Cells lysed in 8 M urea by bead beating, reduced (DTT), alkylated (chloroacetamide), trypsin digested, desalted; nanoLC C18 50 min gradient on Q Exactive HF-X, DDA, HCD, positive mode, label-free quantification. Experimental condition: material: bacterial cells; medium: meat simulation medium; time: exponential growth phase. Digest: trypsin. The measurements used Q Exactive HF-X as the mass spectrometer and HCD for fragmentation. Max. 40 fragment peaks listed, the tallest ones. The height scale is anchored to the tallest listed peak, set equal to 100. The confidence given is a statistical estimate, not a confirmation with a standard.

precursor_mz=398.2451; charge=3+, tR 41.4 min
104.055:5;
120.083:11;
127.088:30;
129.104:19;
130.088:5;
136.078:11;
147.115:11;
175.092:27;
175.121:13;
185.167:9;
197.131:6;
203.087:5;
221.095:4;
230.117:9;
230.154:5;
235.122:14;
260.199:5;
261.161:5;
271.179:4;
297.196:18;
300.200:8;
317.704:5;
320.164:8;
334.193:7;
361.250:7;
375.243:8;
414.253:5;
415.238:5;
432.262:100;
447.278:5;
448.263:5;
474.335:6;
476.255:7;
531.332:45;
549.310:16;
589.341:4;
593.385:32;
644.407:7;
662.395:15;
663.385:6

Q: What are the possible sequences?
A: TKYGVLVGSIR - 0.99

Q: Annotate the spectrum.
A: 432.26 (y(4)), 531.33 (y(5)), 549.31 (b(5)), 662.40 (b(6)), 175.12 (y(1)), 136.08 (immonium Y), 320.16 (int YGV), 375.24 (y(3)), 230.15 (b(2)), 414.25 (y(4)-H2O), 448.26 (int KYGV), 415.24 (y(4)-NH3), 221.10 (int YG), 271.18 (y(2)-NH3)